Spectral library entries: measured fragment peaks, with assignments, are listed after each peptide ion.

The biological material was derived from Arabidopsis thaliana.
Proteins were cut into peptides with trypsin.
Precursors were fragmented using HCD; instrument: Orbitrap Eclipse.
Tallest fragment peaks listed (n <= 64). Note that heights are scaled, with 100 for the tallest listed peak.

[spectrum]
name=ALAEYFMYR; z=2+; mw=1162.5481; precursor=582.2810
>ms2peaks
84.044   2 = immonium E-H2O
84.080   1
86.091   3
86.096   35 = immonium L/I
86.102   3
98.183   1
100.645   1
101.071   3
102.054   1 = immonium E
104.052   1 = immonium M
110.071   2
113.107   4
113.804   1
114.091   1
115.086   2
118.638   1
120.073   2
120.081   16 = immonium F
122.350   2
125.193   2
129.102   2
136.075   8 = immonium Y
143.118   3
157.133   82 = a2+
158.092   2 = y1-NH3+
159.077   3
173.092   9 = internal-AE-CO
175.119   14 = y1+
185.128   61 = b2+
187.144   13
201.087   16 = internal-AE
211.144   4
256.165   15 = b3+
283.145   4 = internal-YF-CO
311.138   2 = internal-YF
321.157   5 = y2-NH3+
338.184   8 = y2+
350.182   5
364.152   6 = internal-AEY
417.248   4
440.178   2 = internal-EYF
452.197   4 = y3-NH3+
469.223   11 = y3+
473.306   2
485.283   5
511.214   2
521.274   4
543.622   3
552.249   3
573.291   3
586.330   3
593.293   2
616.292   35 = y4+
686.360   8
769.700   2
776.996   2
779.354   57 = y5+
782.388   4
857.422   3
890.388   5 = y6-H2O+
908.397   40 = y6+
979.434   100 = y7+
980.653   3
1097.786   2
Confidence: 99%

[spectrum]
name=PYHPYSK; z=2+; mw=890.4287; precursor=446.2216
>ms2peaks
84.044   15
84.080   24 = immonium K-NH3
85.556   9
86.096   49
86.168   7
90.745   8
110.071   66 = immonium H
120.080   29
129.066   12
129.102   37 = y1-H2O+
130.055   8
130.065   30
130.086   12 = y1-NH3+
136.075   10 = immonium Y
140.143   13
143.118   8
146.059   9
147.112   19 = y1+
157.133   46
159.091   10
166.060   22
170.060   34
175.118   52
201.122   9
207.123   10
207.258   8
215.087   8
233.128   50 = a2+
234.145   22 = y2+
235.119   63
237.870   8
242.859   9
270.125   13
283.062   8
305.195   78
310.185   17
347.165   10
353.721   100
359.609   8
380.172   9 = b3-H2O+
397.210   14 = y3+
398.187   22 = b3+
401.287   17
418.203   20
419.243   11
429.140   11
472.324   68
485.281   11
494.261   57 = y4+
536.338   11
592.262   16
609.383   40
613.306   15 = y5-H2O+
631.317   11 = y5+
706.436   64
775.257   8
794.381   10 = y6+
Confidence: 99%

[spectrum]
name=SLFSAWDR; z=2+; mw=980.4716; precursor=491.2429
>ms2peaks
82.380   1
86.096   20 = immonium L/I
87.055   5
104.052   2
114.701   2
120.081   49 = immonium F
133.060   5
136.076   4
140.624   2
159.092   6 = immonium W
169.133   2
173.128   100 = a2+
175.119   18 = y1+
201.123   27 = b2+
207.113   6 = internal-FS-CO
218.719   2
233.164   3
235.108   6 = internal-FS
238.243   2
257.417   2
290.148   2 = y2+
303.169   2
348.196   2
459.200   3 = y3-NH3+
476.224   12 = y3+
529.242   3
547.263   20 = y4+
616.289   2 = y5-H2O+
617.279   2
634.294   50 = y5+
722.328   3
763.356   4 = y6-H2O+
764.344   2
781.361   69 = y6+
869.389   2
Confidence: 99%

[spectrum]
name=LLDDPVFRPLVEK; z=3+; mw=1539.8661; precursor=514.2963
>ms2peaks
120.080   28 = immonium F
129.101   12 = y1-H2O+
130.085   11 = y1-NH3+
133.060   11
136.075   14
143.117   7
147.112   17 = y1+
169.133   5 = internal-PV-CO
175.118   6
185.055   4
197.127   4 = internal-PV
199.161   3
199.179   60 = a2+
201.124   4 = internal-LD-CO
203.065   6
227.174   13 = b2+
229.118   5 = internal-LD
233.164   9
240.134   4
258.143   15 = y2-H2O+
276.155   12 = y2+
310.175   3
328.114   7 = internal-DDP
344.145   5 = internal-LDD
366.175   3
375.224   4 = y3+
397.677   4
397.870   5
469.773   5
485.278   3
492.292   4
500.299   4 = internal-PVFR
534.316   5 = y9-NH3++
542.828   100 = y9++
550.307   4
557.259   3
585.355   4 = y5+
596.304   4
596.797   3
600.341   20 = y10++
633.376   4
647.350   3
648.845   4 = y11-H2O++
657.855   50 = y11++
697.292   4
712.374   6
714.398   27 = y12++
794.344   11
796.439   11
809.497   13
813.368   5
822.429   3
823.426   4
843.432   3
871.502   3 = y7-NH3+
888.527   19 = y7+
895.500   5
938.543   13
956.561   5
987.598   6 = y8+
1039.552   7
1040.569   5
1084.652   12 = y9+
1168.590   7
Confidence: 99%

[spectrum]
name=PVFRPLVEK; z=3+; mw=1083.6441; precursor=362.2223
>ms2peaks
84.045   19 = immonium E-H2O
84.082   100 = immonium K-NH3
86.097   27 = immonium L/I
88.077   8
102.056   32 = immonium E
104.054   13
110.072   22
120.082   49 = immonium F
129.104   83 = y1-H2O+
130.067   37 = y2-NH3++
130.088   56 = y1-NH3+
136.077   12
147.114   54 = y1+
159.094   62
169.135   53 = a2+
170.062   8
175.121   16
183.151   51
186.126   17
187.089   9
197.131   11 = b2+
198.127   7
204.137   83
211.147   21
228.145   11
240.138   13
256.168   13
258.148   30 = y2-H2O+
268.170   8
275.129   9
276.160   10 = y2+
276.672   9
286.180   8
287.154   19
290.157   8
290.688   10
293.201   13
299.183   7 = b5++
304.180   10
317.223   31
322.688   9
325.228   8
341.729   14
353.164   8
353.223   8
355.727   8 = b6++
389.227   10
403.252   13 = internal-VFR
414.277   62
444.774   10 = y7++
494.311   15 = y8++
511.326   24
514.320   18 = internal-FRPL
585.394   36
613.391   46
682.447   10 = a6+
684.465   24
710.446   13 = b6+
712.461   22
714.441   12
742.440   14
760.450   9
813.511   17
841.506   14
Confidence: 99%